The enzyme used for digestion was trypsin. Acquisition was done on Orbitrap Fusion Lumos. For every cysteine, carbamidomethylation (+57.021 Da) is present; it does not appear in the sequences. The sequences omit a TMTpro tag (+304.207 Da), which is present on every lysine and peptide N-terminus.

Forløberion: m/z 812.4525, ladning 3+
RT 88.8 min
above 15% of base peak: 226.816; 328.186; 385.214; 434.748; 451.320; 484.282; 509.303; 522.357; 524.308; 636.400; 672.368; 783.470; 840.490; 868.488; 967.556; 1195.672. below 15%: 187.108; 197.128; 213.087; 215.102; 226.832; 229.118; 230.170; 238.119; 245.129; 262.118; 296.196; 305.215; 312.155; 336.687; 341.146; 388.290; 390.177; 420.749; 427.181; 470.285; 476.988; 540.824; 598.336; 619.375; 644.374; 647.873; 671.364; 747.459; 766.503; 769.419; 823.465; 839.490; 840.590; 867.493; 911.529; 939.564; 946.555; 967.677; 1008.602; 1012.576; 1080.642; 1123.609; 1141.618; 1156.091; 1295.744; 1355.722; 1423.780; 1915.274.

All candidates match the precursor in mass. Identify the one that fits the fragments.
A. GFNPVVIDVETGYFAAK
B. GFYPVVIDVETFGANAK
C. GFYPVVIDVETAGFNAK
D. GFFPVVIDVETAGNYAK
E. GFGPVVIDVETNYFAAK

Answer: C, GFYPVVIDVETAGFNAK. Ion types: b and y; matched: 3 for A, 15 for B, 18 for C, 3 for D and 3 for E.

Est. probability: 0.99
Peak assignments: 187.108 is int. DV-CO, 197.128 is int. PV, 215.102 is int. DV, 229.118 is int. ID, 262.118 is int. FN, 296.196 is int. PVV, 305.215 is cleaved tag, 328.186 is int. VID, 390.177 is int. AGFN, 420.749 is y5++, 451.320 is y1, 509.303 is b2, 522.357 is y2, 524.308 is int. PVVID, 619.375 is y3-NH3, 636.400 is y3, 644.374 is a3, 672.368 is b3, 769.419 is b4, 783.470 is y4, 823.465 is y5-NH3, 840.490 is y5, 868.488 is b5, 911.529 is y6, 939.564 is a6, 967.556 is b6, 1012.576 is y7, 1080.642 is b7, 1123.609 is y8-H2O, 1141.618 is y8, 1195.672 is b8, 1355.722 is y10, 1423.780 is b10